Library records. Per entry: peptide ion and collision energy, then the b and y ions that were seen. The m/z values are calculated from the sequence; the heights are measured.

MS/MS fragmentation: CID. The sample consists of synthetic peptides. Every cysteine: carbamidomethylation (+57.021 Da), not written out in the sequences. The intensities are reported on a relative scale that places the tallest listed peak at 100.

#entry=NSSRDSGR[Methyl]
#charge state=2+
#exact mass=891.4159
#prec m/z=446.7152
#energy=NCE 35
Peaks
(189.1346, 17) <y1>
(202.0822, 6) <b2>
(223.1113, 1) <b4++>
(246.1561, 5) <y2>
(289.1143, 2) <b3>
(302.6617, 6) <y5++>
(324.1408, 2) <b6++>
(333.1881, 100) <y3>
(346.1777, 6) <y6++>
(352.6516, 3) <b7++>
(389.6937, 14) <y7++>
(560.2423, 74) <b5>
(647.2744, 5) <b6>
(691.3482, 1) <y6>
(704.2958, 13) <b7>

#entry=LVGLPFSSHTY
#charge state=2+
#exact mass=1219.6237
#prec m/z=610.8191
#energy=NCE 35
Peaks
(213.1598, 10) <b2>
(270.1812, 19) <b3>
(383.2653, 25) <b4>
(420.1878, 6) <y3>
(504.7429, 4) <y9++>
(520.2822, 13) <b10++>
(554.2771, 27) <y10++>
(594.2518, 3) <y5>
(627.3865, 2) <b6>
(741.3203, 1) <y6>
(838.3730, 100) <y7>
(938.5094, 1) <b9>
(951.4570, 1) <y8>
(1008.4785, 27) <y9>
(1039.5571, 1) <b10>
(1107.5470, 1) <y10>

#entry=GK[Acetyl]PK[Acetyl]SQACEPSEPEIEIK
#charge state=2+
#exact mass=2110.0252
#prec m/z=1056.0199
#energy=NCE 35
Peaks
(325.1870, 3) <b3>
(389.2395, 5) <y3>
(495.2926, 11) <b4>
(502.3235, 9) <y4>
(582.3246, 9) <b5>
(631.3661, 2) <y5>
(692.3141, 7) <b12++>
(710.3832, 9) <b6>
(728.4189, 94) <y6>
(765.3613, 2) <y13++>
(781.4203, 10) <b7>
(857.4615, 8) <y7>
(861.9038, 1) <b15++>
(893.9300, 2) <y15++>
(926.4251, 4) <b16++>
(941.4509, 12) <b8>
(942.4564, 71) <y16++>
(944.4935, 7) <y8>
(982.9671, 2) <b17++>
(1027.5092, 1) <y17++>
(1041.5463, 100) <y9>
(1070.4935, 30) <b9>
(1167.5463, 3) <b10>
(1170.5889, 19) <y10>
(1254.5784, 6) <b11>
(1330.6195, 27) <y11>
(1383.6208, 62) <b12>
(1401.6566, 30) <y12>
(1529.7152, 9) <y13>
(1609.7163, 4) <b14>
(1616.7472, 22) <y14>
(1722.8003, 8) <b15>
(1851.8429, 7) <b16>
(1964.9270, 2) <b17>

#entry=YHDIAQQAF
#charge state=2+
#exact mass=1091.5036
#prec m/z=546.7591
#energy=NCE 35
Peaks
(166.0863, 9) <y1>
(237.1234, 12) <y2>
(301.1295, 1) <b2>
(365.1819, 12) <y3>
(416.1565, 1) <b3>
(428.7010, 15) <b7++>
(464.2196, 100) <b8++>
(465.2274, 26) <y8++>
(493.2405, 7) <y4>
(529.2405, 18) <b4>
(564.2776, 4) <y5>
(600.2776, 11) <b5>
(728.3362, 22) <b6>
(856.3948, 25) <b7>
(927.4319, 28) <b8>

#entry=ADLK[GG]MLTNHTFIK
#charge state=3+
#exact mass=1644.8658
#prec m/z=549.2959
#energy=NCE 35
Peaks
(187.0713, 4) <b2>
(260.1969, 7) <y2>
(271.6503, 2) <b4++>
(300.1554, 3) <b3>
(323.1896, 3) <y5++>
(380.2110, 5) <y6++>
(393.7126, 1) <b6++>
(407.2653, 3) <y3>
(430.7349, 19) <y7++>
(444.2364, 2) <b7++>
(487.2769, 100) <y8++>
(501.2579, 4) <b8++>
(508.3130, 7) <y4>
(542.2933, 14) <b4>
(552.7972, 2) <y9++>
(569.7873, 2) <b9++>
(620.3112, 4) <b10++>
(645.3719, 15) <y5>
(673.3338, 32) <b5>
(693.8453, 16) <b11++>
(730.4081, 67) <y11++>
(750.3874, 16) <b12++>
(759.4148, 8) <y6>
(786.4178, 6) <b6>
(787.9216, 14) <y12++>
(860.4625, 8) <y7>
(887.4655, 5) <b7>
(973.5466, 2) <y8>
(1104.5870, 1) <y9>

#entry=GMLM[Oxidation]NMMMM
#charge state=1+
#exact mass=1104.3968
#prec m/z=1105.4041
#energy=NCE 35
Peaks
(412.1393, 2) <y3>
(449.1887, 4) <b4>
(563.2316, 11) <b5>
(657.2227, 5) <y5>
(694.2721, 39) <b6>
(825.3126, 44) <b7>
(956.3531, 100) <b8>

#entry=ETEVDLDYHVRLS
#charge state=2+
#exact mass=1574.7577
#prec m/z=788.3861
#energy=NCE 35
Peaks
(231.0975, 2) <b2>
(360.1401, 11) <b3>
(375.2350, 34) <y3>
(387.7165, 4) <y6++>
(459.2086, 6) <b4>
(474.3035, 33) <y4>
(501.7720, 8) <y8++>
(551.7380, 2) <b9++>
(559.2855, 7) <y9++>
(574.2355, 13) <b5>
(608.8196, 20) <y10++>
(611.3624, 48) <y5>
(673.3409, 29) <y11++>
(679.3228, 64) <b11++>
(687.3196, 14) <b6>
(723.8648, 11) <y12++>
(735.8648, 100) <b12++>
(774.4257, 48) <y6>
(802.3465, 5) <b7>
(889.4526, 48) <y7>
(965.4099, 7) <b8>
(1002.5367, 42) <y8>
(1102.4688, 27) <b9>
(1117.5636, 52) <y9>
(1201.5371, 34) <b10>
(1216.6321, 13) <y10>
(1345.6747, 7) <y11>
(1357.6383, 6) <b11>

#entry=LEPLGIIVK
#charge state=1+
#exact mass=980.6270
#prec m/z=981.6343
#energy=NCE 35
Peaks
(340.1867, 1) <b3>
(359.2653, 7) <y3>
(453.2708, 1) <b4>
(472.3493, 3) <y4>
(510.2922, 7) <b5>
(529.3708, 10) <y5>
(623.3763, 29) <b6>
(736.4603, 30) <b7>
(739.5076, 100) <y7>
(835.5287, 25) <b8>
(868.5502, 2) <y8>